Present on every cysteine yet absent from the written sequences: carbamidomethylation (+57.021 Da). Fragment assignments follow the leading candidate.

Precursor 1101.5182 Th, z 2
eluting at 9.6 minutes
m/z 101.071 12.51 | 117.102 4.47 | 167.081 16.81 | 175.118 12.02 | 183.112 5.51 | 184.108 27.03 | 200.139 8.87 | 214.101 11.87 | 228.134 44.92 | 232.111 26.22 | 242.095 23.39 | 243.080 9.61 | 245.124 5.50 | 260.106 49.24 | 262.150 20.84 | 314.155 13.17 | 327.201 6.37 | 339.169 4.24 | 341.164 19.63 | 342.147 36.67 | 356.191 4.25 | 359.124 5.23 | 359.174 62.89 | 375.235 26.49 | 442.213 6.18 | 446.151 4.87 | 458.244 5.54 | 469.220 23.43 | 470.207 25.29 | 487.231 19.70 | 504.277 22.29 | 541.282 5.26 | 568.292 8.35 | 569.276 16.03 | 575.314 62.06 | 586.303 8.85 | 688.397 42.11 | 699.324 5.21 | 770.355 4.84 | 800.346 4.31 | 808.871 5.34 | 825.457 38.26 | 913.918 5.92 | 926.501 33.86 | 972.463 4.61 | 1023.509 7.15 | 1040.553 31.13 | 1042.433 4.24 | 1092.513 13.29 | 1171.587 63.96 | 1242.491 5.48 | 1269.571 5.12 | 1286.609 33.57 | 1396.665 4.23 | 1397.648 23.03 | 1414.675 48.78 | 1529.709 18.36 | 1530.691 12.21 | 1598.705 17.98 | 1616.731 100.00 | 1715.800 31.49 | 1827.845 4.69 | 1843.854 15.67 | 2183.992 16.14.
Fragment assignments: 175.118 (y1 +R), 262.150 (y2 +S), 375.235 (y3 +I), 504.277 (y4 +E), 575.314 (y5 +A), 688.397 (y6 +L), 825.457 (y7 +H), 926.501 (y8 +T), 1040.553 (y9 +N), 1171.587 (y10 +M), 1286.609 (y11 +D), 1414.675 (y12 +Q), 1529.709 (y13 +D), 1616.731 (y14 +S), 808.871 (y14++), 1715.800 (y15 +V), 1843.854 (y16 +Q), 260.106 (b2 +QM), 359.174 (b3 +V), 487.231 (b4 +Q), 586.303 (b5 +V), 245.124 (y2-NH3), 1023.509 (y9-NH3), 1396.665 (y12-H2O), 1397.648 (y12-NH3), 699.324 (y12-NH3++), 1598.705 (y14-H2O), 913.918 (y16-NH3++), 242.095 (b2-H2O), 243.080 (b2-NH3), 341.164 (b3-H2O), 342.147 (b3-NH3), 469.220 (b4-H2O), 470.207 (b4-NH3), 568.292 (b5-H2O), 569.276 (b5-NH3), 770.355 (b7-H2O), 101.071 (a1), 232.111 (a2), 1092.513 (prec-H2O++), 200.139 (internal VQ-CO), 228.134 (internal VQ), 327.201 (internal VQV), 446.151 (internal SDQD), 458.244 (internal MVQV)
ID: QMVQVSDQDMNTHLAEISR
Confidence: confident
Other contenders: none found
Mods: none; Precursor mass error: +0.6 ppm; Bond coverage: 17 of 18; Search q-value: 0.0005; Precursor neutral mass: 2201.022 Da

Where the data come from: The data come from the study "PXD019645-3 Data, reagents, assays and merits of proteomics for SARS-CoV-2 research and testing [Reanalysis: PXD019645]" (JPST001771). Peptides were generated by digestion with trypsin. Instrument | Orbitrap Fusion Lumos.